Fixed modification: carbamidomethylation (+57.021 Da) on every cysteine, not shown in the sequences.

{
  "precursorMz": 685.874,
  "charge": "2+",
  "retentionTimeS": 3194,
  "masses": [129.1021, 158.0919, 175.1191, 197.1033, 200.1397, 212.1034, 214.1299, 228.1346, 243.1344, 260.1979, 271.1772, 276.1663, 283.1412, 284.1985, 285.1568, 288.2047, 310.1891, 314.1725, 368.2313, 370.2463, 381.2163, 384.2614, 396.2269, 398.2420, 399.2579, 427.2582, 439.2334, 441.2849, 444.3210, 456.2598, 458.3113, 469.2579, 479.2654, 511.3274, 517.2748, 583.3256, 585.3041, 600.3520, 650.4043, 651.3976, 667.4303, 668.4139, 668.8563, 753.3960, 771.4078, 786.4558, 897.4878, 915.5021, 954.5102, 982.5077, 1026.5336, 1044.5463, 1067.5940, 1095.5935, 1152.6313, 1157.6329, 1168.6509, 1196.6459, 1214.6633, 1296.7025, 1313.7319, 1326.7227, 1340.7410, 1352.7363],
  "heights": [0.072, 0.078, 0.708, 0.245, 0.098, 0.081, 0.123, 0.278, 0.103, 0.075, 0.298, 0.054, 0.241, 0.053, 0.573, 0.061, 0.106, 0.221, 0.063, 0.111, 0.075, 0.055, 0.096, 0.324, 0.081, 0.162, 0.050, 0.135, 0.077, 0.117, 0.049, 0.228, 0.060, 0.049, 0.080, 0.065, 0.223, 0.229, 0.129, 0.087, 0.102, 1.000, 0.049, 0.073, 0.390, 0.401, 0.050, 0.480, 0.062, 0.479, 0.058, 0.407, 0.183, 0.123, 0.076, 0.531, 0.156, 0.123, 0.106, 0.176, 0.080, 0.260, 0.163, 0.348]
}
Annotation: y1 +R 175.1191, y2 +T 276.1663, y5 +PNL 600.3520, y7 +VS 786.4558, y8 +E 915.5021, y9 +E 1044.5463, y10 +L 1157.6329, y11 +R 1313.7319, b2 +GR 214.1299, b4 +LE 456.2598, b5 +E 585.3041, b7 +VS 771.4078, b9 +PN 982.5077, b10 +L 1095.5935, b11 +T 1196.6459, y1-NH3 158.0919, y5-NH3 583.3256, y8-H2O 897.4878, y9-H2O 1026.5336, y11-NH3 1296.7025, b2-NH3 197.1033, b3-NH3 310.1891, b4-NH3 439.2334, b7-H2O 753.3960, a9 954.5102, a10 1067.5940, a11 1168.6509, NL-CO internal 200.1397, PN internal 212.1034, NL internal 228.1346, LE internal 243.1344
What it could be:
1. GRLEEVSPNLTR | very strong
Chemical formula: C57H99N19O20; Protein: Molybdopterin oxidoreductase domain-containing protein (g.22928, A0A1B6G8P4); Residues: 260-271; Neutral mass: 1369.733 Da; Order taken from the database: V6-S7, P8-N9

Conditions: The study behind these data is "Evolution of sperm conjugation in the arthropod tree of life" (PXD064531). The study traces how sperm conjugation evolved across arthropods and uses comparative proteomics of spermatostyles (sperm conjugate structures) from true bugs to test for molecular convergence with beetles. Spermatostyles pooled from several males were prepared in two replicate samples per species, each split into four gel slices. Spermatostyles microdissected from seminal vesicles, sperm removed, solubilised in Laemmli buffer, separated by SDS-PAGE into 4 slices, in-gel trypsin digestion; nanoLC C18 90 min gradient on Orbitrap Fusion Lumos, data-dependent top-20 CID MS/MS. Recorded for this sample: organism: Cuerna striata; material: spermatostyles (pooled from several males); extract: SDS-PAGE gel slice, in-gel tryptic digest; fraction: gel slice 2. Enzyme: trypsin. MS used: Orbitrap Fusion Lumos.